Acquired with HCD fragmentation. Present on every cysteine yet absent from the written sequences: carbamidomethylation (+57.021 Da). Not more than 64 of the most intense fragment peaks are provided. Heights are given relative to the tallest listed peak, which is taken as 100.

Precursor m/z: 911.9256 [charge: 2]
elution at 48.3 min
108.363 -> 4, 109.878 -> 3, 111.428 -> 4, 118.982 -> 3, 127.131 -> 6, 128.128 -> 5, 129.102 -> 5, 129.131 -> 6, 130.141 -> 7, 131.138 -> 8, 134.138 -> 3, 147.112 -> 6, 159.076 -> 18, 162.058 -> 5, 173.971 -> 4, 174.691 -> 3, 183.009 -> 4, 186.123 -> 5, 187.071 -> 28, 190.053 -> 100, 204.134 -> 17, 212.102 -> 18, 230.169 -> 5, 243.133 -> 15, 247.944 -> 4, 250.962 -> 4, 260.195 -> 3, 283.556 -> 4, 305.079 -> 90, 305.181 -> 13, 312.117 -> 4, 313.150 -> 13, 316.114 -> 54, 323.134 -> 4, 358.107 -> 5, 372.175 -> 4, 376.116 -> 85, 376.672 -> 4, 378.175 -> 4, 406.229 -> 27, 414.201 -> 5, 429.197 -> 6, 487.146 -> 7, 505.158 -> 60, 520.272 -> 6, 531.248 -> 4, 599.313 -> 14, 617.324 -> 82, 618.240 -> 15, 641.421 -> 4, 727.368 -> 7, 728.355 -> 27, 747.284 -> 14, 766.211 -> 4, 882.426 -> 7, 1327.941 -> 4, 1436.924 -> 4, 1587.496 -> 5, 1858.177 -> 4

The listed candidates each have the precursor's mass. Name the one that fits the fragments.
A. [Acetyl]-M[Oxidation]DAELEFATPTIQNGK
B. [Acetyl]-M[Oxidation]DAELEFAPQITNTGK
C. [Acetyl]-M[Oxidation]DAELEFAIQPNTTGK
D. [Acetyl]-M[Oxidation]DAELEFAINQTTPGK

Choice C ([Acetyl]-M[Oxidation]DAELEFAIQPNTTGK). b and y ions matched to peaks: 8 for A, 10 for B, 12 for C and 8 for D.

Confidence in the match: 0.99
Assigned peaks: y1-H2O at 129.102 | y1 at 147.112 | internal-TG at 159.076 | a1 at 162.058 | y2-H2O at 186.123 | internal-DA at 187.071 | b1 at 190.053 | y2 at 204.134 | internal-PN at 212.102 | internal-EL at 243.133 | b2 at 305.079 | y3 at 305.181 | b3-CH4SO at 312.117 | internal-PNT at 313.150 | internal-DAE at 316.114 | b3-H2O at 358.107 | internal-ELE at 372.175 | b3 at 376.116 | y4 at 406.229 | internal-DAEL at 429.197 | b4-H2O at 487.146 | b4 at 505.158 | y5 at 520.272 | y6-H2O at 599.313 | y6 at 617.324 | b5 at 618.240 | y7-H2O at 727.368 | y7-NH3 at 728.355 | b6 at 747.284